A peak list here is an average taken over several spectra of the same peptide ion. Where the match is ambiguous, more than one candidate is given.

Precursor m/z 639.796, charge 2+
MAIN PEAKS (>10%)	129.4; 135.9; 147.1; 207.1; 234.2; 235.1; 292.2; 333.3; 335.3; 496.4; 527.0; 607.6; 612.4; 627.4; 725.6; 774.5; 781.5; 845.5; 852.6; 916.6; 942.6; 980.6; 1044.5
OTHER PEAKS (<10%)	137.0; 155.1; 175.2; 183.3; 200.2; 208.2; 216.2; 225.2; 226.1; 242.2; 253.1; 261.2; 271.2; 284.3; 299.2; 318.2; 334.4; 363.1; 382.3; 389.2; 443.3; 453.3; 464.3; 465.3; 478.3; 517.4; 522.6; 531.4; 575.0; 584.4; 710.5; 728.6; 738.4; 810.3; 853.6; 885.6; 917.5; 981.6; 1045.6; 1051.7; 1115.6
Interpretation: YAGAAAM[+15.9949]YMVSK [very high]
PTMs: oxidation on M7 | Chemical formula: C56H87N13O17S2 | Theoretical neutral mass: 1277.5784 Da | Order not shown by the fragments: none
Annotation: 147.1 -> y(1) | 207.1 -> a(2) | 216.2 -> y(2)-H2O | 234.2 -> y(2) | 235.1 -> b(2) | 292.2 -> b(3) | 333.3 -> y(3) | 335.3 -> a(4) | 464.3 -> y(4) | 627.4 -> y(5) | 774.5 -> y(6) | 845.5 -> y(7) | 916.6 -> y(8) | 917.5 -> y(8) isotope | 1044.5 -> y(10) | 1045.6 -> b(10) | 1115.6 -> y(11)

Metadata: Sample: Zea mays. These are HCD spectra. Fragment tolerance: 0.5 m/z.